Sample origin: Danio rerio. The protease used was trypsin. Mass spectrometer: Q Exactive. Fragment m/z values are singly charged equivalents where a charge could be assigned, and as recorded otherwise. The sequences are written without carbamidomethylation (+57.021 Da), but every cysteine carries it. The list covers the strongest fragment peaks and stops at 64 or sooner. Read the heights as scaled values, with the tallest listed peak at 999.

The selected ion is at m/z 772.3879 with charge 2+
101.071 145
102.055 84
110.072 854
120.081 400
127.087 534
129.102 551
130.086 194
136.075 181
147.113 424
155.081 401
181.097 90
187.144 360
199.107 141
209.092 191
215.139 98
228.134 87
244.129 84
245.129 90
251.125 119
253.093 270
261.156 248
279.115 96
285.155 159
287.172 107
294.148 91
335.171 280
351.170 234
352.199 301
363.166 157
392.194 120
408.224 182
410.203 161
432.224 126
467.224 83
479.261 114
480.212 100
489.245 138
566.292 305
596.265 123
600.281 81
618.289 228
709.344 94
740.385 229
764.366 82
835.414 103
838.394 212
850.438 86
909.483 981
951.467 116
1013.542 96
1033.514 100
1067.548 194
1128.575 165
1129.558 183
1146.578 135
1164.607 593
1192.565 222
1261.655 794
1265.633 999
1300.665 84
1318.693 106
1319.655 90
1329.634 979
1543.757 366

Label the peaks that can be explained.
147.113 → y(1) +K
294.148 → y(2) +M[Oxidation]
351.170 → y(3) +G
480.212 → y(4) +E
835.414 → y(7) +EII
1192.565 → y(10) +DEL
1329.634 → y(11) +H
215.139 → b(2) +TL
352.199 → b(3) +H
467.224 → b(4) +D
596.265 → b(5) +E
709.344 → b(6) +L
838.394 → b(7) +E
951.467 → b(8) +I
129.102 → y(1)-H2O
130.086 → y(1)-NH3
287.172 → y(3)-CH4SO
1128.575 → y(10)-CH4SO
1265.633 → y(11)-CH4SO
187.144 → a(2)
740.385 → prec-CH4SO++
1543.757 → prec
102.055 → Imm-E
110.072 → Imm-H

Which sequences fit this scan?
TLHDELEIIEGM[Oxidation]K, probability 0.99

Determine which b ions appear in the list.
b2, b3, b4, b5, b6, b7 and b8.